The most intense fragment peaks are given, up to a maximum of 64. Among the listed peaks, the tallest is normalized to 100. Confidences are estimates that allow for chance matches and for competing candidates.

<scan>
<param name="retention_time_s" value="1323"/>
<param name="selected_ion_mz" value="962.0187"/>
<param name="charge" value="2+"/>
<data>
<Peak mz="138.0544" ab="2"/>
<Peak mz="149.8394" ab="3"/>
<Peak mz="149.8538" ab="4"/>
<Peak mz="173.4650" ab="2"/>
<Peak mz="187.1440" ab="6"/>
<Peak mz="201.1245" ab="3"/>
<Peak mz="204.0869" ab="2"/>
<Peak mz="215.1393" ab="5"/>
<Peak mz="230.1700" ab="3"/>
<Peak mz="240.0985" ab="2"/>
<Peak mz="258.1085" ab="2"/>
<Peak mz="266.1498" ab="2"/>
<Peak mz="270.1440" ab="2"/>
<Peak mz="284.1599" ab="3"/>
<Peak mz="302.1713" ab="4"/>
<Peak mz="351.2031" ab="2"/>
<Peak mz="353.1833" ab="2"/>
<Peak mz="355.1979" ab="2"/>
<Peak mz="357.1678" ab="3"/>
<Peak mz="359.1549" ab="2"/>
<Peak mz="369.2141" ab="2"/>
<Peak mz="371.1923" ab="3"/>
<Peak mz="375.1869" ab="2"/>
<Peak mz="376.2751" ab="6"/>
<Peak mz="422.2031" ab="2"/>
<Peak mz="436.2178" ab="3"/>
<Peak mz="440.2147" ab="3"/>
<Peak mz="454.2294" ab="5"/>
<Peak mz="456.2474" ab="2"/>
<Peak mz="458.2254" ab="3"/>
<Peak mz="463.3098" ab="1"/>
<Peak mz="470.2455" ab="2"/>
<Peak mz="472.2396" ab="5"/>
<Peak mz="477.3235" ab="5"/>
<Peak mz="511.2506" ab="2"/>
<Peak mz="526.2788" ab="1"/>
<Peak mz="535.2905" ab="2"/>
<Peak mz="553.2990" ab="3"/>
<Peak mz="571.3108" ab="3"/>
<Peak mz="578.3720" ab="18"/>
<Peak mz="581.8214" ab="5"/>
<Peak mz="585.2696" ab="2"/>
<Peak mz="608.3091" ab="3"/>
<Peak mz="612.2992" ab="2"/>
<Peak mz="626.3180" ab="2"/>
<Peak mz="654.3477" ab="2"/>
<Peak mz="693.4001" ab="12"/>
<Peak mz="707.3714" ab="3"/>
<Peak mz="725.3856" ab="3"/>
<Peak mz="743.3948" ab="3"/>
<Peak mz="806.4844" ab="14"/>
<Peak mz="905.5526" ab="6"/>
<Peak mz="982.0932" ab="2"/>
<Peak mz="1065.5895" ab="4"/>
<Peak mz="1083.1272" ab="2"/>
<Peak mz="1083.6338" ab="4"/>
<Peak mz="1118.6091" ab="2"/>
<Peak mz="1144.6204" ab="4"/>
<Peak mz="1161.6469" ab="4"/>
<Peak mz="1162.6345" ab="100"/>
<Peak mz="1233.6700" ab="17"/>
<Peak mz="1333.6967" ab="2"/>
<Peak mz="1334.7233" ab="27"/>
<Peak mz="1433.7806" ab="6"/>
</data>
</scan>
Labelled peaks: 376.28 -> y1; 477.32 -> y2; 578.37 -> y3; 693.40 -> y4; 806.48 -> y5; 905.55 -> y6; 1065.59 -> y7; 1162.63 -> y8; 581.82 -> y8 2+; 1233.67 -> y9; 1334.72 -> y10; 1433.78 -> y11; 215.14 -> b2; 302.17 -> b3; 1144.62 -> y8-H2O; 284.16 -> b3-H2O; 371.19 -> b4-H2O; 472.24 -> b5-H2O; 571.31 -> b6-H2O; 743.39 -> b8-H2O; 187.14 -> a2; 201.12 -> int(IS); 270.14 -> int(TAP); 369.21 -> int(VTAP); 375.19 -> int(SSTV); 470.25 -> int(PC[Carbamidomethyl]VL); 585.27 -> int(PC[Carbamidomethyl]VLD); 230.17 -> intact tag
Best hit: TISSTVTAPC[Carbamidomethyl]VLDTTK[TMT6plex]
P(correct): 99%
Lower-ranked matches: nothing close
PTMs: carbamidomethylation on C10 and a TMT 6/10/11-plex tag on K16
Calculated mass: 1922.0233 Da
Explained intensity: 75%
Bonds covered: 13 of 15
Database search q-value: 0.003
Precursor neutral mass: 1922.023 Da
Residues whose order the peaks leave open: T1-I2, S4-T5

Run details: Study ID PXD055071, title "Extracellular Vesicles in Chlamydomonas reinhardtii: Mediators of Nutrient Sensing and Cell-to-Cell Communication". Sample source (organism): Chlamydomonas reinhardtii. Conditions of this sample: material: extracellular vesicles from culture medium. Protease: trypsin. For these measurements the instrument was Orbitrap Fusion and fragmentation was done by HCD.